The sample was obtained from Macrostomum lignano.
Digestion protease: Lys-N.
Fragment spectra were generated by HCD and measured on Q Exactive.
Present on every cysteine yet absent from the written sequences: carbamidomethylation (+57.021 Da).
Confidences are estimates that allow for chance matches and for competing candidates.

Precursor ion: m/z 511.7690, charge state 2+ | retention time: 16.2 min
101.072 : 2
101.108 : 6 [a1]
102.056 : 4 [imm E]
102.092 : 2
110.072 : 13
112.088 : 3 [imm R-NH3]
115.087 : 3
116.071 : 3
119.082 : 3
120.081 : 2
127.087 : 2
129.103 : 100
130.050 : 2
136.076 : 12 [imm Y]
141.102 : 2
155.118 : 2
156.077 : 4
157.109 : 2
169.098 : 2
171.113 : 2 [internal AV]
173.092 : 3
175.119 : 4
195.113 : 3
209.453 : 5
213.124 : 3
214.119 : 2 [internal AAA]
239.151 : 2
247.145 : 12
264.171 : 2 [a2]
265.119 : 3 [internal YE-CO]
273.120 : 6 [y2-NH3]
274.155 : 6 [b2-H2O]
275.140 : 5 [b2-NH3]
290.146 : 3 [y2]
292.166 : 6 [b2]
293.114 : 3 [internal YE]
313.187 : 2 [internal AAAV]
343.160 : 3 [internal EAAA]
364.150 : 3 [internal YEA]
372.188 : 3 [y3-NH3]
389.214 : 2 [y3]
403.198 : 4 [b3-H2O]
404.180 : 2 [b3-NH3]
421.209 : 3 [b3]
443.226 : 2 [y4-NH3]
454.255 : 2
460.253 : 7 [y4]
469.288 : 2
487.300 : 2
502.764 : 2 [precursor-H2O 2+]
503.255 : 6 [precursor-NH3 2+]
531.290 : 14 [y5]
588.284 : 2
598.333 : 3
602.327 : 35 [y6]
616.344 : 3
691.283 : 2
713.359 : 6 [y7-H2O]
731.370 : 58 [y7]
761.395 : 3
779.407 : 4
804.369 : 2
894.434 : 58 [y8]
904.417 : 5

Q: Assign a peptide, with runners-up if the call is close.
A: KYEAAAVRD
Assignment confidence: very high
Alternatives: nothing close

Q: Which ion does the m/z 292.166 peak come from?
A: m/z: 292.166 | Ion: b2 | Description: the first 2 residues (KY), charge 1+